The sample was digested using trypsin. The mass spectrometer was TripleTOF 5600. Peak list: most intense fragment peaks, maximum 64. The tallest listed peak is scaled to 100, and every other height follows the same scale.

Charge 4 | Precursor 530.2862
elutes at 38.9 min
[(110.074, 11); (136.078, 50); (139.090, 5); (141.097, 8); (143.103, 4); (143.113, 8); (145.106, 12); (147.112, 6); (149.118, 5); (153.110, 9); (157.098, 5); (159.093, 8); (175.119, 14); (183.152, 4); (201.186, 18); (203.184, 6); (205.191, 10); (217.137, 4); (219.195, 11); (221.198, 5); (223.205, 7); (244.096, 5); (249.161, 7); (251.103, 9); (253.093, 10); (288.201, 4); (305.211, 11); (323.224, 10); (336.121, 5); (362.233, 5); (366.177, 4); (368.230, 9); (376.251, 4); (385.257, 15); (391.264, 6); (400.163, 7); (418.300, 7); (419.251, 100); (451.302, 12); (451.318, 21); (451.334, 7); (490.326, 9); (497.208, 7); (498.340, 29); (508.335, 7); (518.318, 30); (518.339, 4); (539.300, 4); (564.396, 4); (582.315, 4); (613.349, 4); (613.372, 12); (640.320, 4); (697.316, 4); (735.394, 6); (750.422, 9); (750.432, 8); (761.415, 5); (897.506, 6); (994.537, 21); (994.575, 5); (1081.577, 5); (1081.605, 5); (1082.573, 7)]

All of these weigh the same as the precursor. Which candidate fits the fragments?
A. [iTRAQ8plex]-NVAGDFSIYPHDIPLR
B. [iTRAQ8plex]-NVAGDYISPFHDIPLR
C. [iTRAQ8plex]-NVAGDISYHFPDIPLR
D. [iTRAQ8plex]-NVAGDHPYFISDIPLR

Option B.

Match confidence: 99%
Fragment assignments:
419.251: b1
136.078: immonium Y
518.318: b2
498.340: y4
994.537: y8
385.257: y3
175.119: y1
613.372: y5
110.074: immonium H
305.211: tag ion
253.093: int HD
490.326: a2
368.230: y3-NH3
750.422: y6
400.163: int FHD
897.506: y7
391.264: a1
336.121: int GDY
761.415: b5
1081.577: y9
366.177: int HDI
288.201: y2